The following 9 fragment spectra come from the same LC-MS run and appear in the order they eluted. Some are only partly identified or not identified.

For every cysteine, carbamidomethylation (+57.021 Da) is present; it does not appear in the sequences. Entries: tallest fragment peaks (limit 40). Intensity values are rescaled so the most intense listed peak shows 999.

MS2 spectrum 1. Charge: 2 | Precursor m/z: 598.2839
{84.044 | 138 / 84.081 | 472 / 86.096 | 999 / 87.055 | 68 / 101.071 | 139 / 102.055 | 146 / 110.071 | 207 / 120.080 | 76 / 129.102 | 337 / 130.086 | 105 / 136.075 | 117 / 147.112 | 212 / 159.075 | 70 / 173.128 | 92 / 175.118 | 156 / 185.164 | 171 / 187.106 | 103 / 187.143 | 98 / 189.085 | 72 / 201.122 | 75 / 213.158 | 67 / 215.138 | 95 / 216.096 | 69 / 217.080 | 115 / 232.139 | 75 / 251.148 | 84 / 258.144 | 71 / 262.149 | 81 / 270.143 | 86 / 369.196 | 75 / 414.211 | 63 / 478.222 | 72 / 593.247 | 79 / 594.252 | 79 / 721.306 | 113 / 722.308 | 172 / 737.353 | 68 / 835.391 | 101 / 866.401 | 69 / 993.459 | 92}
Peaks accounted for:
m/z 175.118: y1 +R
m/z 737.353: y6
m/z 866.401: y7 +E
m/z 217.080: b2 +SE
m/z 189.085: a2
m/z 84.044: imm E-18
m/z 86.096: imm L/I
m/z 101.071: imm Q
m/z 102.055: imm E
m/z 136.075: imm Y
Candidate: SEIESSPQYR [0.65]
Measured neutral mass: 1194.553 Da

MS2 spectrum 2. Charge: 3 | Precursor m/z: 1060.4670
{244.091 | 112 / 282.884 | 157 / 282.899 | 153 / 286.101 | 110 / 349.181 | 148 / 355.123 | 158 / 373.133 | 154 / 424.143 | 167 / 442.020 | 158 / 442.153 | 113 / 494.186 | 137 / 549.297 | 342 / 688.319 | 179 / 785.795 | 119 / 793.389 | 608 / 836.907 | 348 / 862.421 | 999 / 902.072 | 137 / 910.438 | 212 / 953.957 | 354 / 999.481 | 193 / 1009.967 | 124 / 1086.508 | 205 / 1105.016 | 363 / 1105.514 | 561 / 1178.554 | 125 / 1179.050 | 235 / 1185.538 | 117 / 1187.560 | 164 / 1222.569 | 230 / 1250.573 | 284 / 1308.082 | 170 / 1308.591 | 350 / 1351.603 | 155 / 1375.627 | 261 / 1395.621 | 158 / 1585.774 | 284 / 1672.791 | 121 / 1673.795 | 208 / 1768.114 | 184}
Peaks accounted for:
m/z 349.181: y3 +SSR
m/z 549.297: y5 +SI
m/z 862.421: y8 +PTD
m/z 999.481: y9 +H
m/z 1086.508: y10 +S
m/z 1187.560: y11 +T
m/z 1375.627: y13 +ST
m/z 688.319: y13^2+
m/z 1585.774: y15 +PI
m/z 793.389: y15^2+
m/z 1672.791: y16 +S
m/z 836.907: y16^2+
m/z 910.438: y17^2+ +F
m/z 953.957: y18^2+ +S
m/z 1105.016: y21^2+ +SSQ
m/z 1178.554: y22^2+ +F
m/z 1250.573: y24^2+ +GS
m/z 1308.082: y25^2+ +N(deam)
m/z 1351.603: y26^2+ +S
m/z 286.101: b3-18
m/z 373.133: b4-18
m/z 1105.514: y21^2+ isotope
m/z 1179.050: y22^2+ isotope
m/z 1308.591: y25^2+ isotope
m/z 1673.795: y16 isotope
Candidate: ESSSSSN(deam)GSFSSQSFSPISTTSHPTDSISSR [0.98]
Formula: C129H199N37O57; Intensity explained: 76%; Source protein: Protein phosphatase 1, regulatory subunit 13 like (ppp1r13l, A0A671XLK4); Taxon: Sparus aurata; Measured neutral mass: 3178.379 Da; Residues whose order the peaks leave open: E1-S5, G8-S9, S11-Q13, P17-I18, S19-T20, P24-D26, S27-I28, S29-R31

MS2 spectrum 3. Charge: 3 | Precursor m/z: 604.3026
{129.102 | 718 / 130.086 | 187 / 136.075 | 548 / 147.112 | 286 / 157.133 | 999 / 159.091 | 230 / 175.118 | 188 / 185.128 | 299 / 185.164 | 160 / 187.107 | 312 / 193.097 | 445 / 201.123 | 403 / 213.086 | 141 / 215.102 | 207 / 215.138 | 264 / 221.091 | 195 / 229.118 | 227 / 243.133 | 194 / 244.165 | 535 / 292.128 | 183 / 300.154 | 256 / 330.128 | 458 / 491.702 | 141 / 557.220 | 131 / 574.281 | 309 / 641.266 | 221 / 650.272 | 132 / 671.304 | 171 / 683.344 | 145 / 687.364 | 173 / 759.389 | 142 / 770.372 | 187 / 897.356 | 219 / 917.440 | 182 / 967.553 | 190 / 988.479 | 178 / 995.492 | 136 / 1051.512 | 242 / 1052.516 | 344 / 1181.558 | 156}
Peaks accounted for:
m/z 147.112: y1 +K
m/z 244.165: y2 +P
m/z 574.281: y6
m/z 687.364: y7 +L
m/z 557.220: b5
m/z 897.356: b9
m/z 129.102: y1-18
m/z 130.086: y1-17
m/z 683.344: y14-17^2+
Candidate: NPDTEPGGELLLGGTDPK picked at isotope +1 [0.90]
Formula: C77H124N20O30; Intensity explained: 25%; Measured neutral mass: 1809.886 Da (M+1 peak); Residues whose order the peaks leave open: N1-E5, P6-E9, G13-D16

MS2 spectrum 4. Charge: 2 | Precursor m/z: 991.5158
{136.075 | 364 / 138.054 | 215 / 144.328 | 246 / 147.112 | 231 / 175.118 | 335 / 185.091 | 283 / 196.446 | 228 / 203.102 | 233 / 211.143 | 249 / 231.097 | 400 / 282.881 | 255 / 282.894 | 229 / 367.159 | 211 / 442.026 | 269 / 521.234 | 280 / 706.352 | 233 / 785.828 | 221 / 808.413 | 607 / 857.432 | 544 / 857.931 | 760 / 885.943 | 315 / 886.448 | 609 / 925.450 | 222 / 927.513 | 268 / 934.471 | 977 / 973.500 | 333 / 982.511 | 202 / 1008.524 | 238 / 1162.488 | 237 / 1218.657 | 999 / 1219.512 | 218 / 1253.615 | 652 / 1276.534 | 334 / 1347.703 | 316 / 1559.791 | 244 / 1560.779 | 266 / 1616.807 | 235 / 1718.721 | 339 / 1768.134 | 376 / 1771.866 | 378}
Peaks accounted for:
m/z 175.118: y1 +R
m/z 808.413: y8
m/z 1008.524: y10 +TV
m/z 1218.657: y12 +PI
m/z 1559.791: y15 +PDE
m/z 1616.807: y16 +G
m/z 857.432: y17^2+ +P
m/z 885.943: y18^2+ +G
m/z 934.471: y19^2+ +P
m/z 211.143: b2 +LP
m/z 973.500: b10
m/z 367.159: internal PGPD
m/z 521.234: internal PGPGPD
m/z 857.931: y17^2+ isotope
m/z 886.448: y18^2+ isotope
Candidate: LPGPGPDEPITVSSTASLSR picked at isotope +1 [0.99]
Formula: C85H141N23O31; Intensity explained: 49%; Source protein: VRK serine/threonine kinase 3 (vrk3, A0A671YKY3); Taxon: Sparus aurata; Measured neutral mass: 1981.017 Da (M+1 peak); Residues whose order the peaks leave open: P6-E8, P9-I10, T11-V12, S13-S19

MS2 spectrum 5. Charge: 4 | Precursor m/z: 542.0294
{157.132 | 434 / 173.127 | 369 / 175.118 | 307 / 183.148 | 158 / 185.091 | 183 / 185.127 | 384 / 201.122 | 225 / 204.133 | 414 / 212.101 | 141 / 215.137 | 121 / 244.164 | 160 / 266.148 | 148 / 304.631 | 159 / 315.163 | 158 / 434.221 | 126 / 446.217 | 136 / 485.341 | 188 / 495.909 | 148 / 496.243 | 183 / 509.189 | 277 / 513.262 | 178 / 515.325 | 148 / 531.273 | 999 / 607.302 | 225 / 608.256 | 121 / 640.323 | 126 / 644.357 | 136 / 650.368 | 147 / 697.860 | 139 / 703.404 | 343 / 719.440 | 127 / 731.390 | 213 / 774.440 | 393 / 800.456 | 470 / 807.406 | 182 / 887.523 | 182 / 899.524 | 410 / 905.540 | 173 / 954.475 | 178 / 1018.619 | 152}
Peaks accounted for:
m/z 204.133: y2 +GK
m/z 434.221: y4 +TE
m/z 531.273: y5 +P
m/z 644.357: y6 +I
m/z 731.390: y7 +S
m/z 315.163: y3-18
m/z 513.262: y5-18
m/z 212.101: b2-18
m/z 446.217: b8-18^2+
m/z 640.323: b11-18^2+
Candidate: QTVQDTVHIFQHSIPTEGK [0.90]
Formula: C95H149N27O31; Intensity explained: 28%; Source protein: Bleomycin hydrolase (BLMH, A0A671WIL6); Taxon: Sparus aurata; Measured neutral mass: 2164.088 Da; Residues whose order the peaks leave open: Q1-H12, T16-E17, G18-K19

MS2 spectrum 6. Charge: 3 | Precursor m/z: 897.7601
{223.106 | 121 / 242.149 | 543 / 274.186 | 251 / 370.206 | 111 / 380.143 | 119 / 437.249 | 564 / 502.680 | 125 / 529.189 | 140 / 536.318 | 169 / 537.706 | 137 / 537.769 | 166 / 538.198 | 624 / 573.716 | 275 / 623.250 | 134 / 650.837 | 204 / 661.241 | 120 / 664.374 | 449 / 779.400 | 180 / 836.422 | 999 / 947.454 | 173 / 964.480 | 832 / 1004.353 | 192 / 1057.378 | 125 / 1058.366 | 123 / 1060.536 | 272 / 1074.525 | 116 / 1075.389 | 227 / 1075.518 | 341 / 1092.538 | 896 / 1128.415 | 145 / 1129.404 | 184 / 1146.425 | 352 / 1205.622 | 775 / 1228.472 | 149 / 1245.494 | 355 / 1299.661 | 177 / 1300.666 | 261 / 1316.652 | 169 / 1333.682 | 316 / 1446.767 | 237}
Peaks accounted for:
m/z 274.186: y2 +VR
m/z 437.249: y3 +Y
m/z 536.318: y4 +V
m/z 664.374: y5 +Q
m/z 779.400: y6 +D
m/z 836.422: y7 +G
m/z 964.480: y8 +Q
m/z 1092.538: y9 +Q
m/z 1205.622: y10 +L
m/z 1333.682: y11 +Q
m/z 1446.767: y12 +L
m/z 661.241: b7
m/z 1004.353: b11
m/z 1075.389: b12 +A
m/z 1146.425: b13 +A
m/z 1245.494: b14 +V
m/z 947.454: y8-17
m/z 1074.525: y9-18
m/z 1075.518: y9-17
m/z 537.769: y9-18^2+
m/z 1316.652: y11-17
m/z 529.189: b6-17
m/z 1057.378: b12-18
m/z 1058.366: b12-17
m/z 1128.415: b13-18
m/z 1129.404: b13-17
m/z 1228.472: b14-17
m/z 242.149: internal LQ
m/z 370.206: internal QLQ
Candidate: TGSDNADN(deam)GGNAAVLQLQQGDQVYVR [0.85] or TGSDNADNGGN(deam)AAVLQLQQGDQVYVR [0.10]
Formula: C110H175N35O44; Intensity explained: 79%; Source protein: Complement C1q-like protein 4 (LOC115589661, A0A671VX03); Taxon: Sparus aurata; Measured neutral mass: 2690.258 Da; Residues whose order the peaks leave open: T1-D7, N8-N11, V25-R26

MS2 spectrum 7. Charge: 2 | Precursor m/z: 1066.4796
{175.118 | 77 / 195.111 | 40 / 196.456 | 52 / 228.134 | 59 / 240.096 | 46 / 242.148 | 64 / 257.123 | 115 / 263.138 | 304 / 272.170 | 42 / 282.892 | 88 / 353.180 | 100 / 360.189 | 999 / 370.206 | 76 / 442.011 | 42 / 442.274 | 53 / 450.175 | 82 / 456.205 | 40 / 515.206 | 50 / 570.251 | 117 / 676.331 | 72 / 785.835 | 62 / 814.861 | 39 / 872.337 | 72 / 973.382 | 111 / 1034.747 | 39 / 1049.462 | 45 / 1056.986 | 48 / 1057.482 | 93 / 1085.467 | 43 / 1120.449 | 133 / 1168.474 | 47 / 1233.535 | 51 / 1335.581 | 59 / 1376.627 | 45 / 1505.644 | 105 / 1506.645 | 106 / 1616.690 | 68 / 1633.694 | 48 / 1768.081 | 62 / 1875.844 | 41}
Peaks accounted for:
m/z 175.118: y1 +R
m/z 450.175: y3 +CD
m/z 872.337: y6 +CYV
m/z 973.382: y7 +T
m/z 1120.449: y8 +F
m/z 1233.535: y9 +L
m/z 1505.644: y12 +GNT
m/z 1633.694: y13 +Q
m/z 1875.844: y15 +LQ(deam)
m/z 257.123: b2 +QQ
m/z 370.206: b3 +L
m/z 1616.690: y13-17
m/z 240.096: b2-17
m/z 353.180: b3-17
m/z 1506.645: y12 isotope
Candidate: QQLQ(deam)QGNTLFTCYVCDR [0.75]
Measured neutral mass: 2130.945 Da

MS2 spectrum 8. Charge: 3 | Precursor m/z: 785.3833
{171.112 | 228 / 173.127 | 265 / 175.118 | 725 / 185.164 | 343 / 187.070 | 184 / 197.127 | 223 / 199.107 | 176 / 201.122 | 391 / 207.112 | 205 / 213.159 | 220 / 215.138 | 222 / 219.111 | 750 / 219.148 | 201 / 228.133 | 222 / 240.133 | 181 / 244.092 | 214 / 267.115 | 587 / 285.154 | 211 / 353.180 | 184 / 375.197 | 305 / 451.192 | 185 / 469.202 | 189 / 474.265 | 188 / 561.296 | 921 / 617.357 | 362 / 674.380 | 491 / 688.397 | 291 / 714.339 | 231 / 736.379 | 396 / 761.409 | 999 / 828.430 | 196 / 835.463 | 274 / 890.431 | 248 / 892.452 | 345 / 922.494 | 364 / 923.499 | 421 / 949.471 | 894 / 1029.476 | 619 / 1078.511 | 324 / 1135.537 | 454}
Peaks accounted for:
m/z 175.118: y1 +R
m/z 375.197: y3 +AE
m/z 474.265: y4 +V
m/z 561.296: y5 +S
m/z 674.380: y6 +L
m/z 761.409: y7 +S
m/z 892.452: y8 +M
m/z 949.471: y9 +G
m/z 1078.511: y10 +E
m/z 1135.537: y11 +G
m/z 285.154: b3 +QGV
m/z 469.202: b5-17
m/z 171.112: internal VA
m/z 173.127: internal SI-28
m/z 187.070: internal GE
m/z 201.122: internal SI
m/z 244.092: internal GEG
Candidate: QGVNSIFVN(deam)GTTGEGMSLSVAER [0.65] or QGVN(deam)SIFVNGTTGEGMSLSVAER [0.10] or QGVNSIFVNGTTGEGMSLSVAER picked at isotope +1 [0.05]
Source protein: N-acetylneuraminate lyase (npl, A0A671X4G8); Taxon: Sparus aurata; Measured neutral mass: 2353.128 Da

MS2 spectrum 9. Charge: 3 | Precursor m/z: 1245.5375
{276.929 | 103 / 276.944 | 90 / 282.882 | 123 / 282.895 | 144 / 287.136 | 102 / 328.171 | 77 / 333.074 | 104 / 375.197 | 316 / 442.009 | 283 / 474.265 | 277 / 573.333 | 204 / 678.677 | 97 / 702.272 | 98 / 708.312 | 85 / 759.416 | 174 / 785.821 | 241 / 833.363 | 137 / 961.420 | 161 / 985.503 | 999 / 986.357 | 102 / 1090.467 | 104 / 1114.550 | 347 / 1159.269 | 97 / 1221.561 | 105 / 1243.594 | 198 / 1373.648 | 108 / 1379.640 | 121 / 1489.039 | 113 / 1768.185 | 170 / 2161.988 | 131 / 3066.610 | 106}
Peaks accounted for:
m/z 375.197: y3 +AER
m/z 474.265: y4 +V
m/z 573.333: y5 +V
m/z 759.416: y6 +W
m/z 985.503: y8 +PE
m/z 1114.550: y9 +E
m/z 1243.594: y10 +E
m/z 833.363: b8
m/z 961.420: b9 +Q
m/z 1090.467: b10 +E
m/z 287.136: y2-17
m/z 702.272: b7-18
Candidate: N(deam)GDGFIDLQEYIGDMFTSEDNEEEPEWVVAER [0.85]
Formula: C162H232N38O62S; Intensity explained: 56%; Source protein: Calumenin a (CALU, A0A671UDV4); Taxon: Sparus aurata; Measured neutral mass: 3733.591 Da; Residues whose order the peaks leave open: N1-L8, Y11-E22, P25-E26, A30-R32

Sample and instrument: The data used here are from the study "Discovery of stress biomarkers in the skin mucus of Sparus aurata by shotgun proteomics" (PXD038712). Sample: Sparus aurata. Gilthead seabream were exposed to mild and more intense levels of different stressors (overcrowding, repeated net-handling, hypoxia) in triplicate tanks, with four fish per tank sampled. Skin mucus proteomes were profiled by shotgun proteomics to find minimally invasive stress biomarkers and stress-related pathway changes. Sample conditions: material: skin mucus; treatment: hypoxia. Proteolysis was carried out with trypsin. The measurements were made on Q Exactive.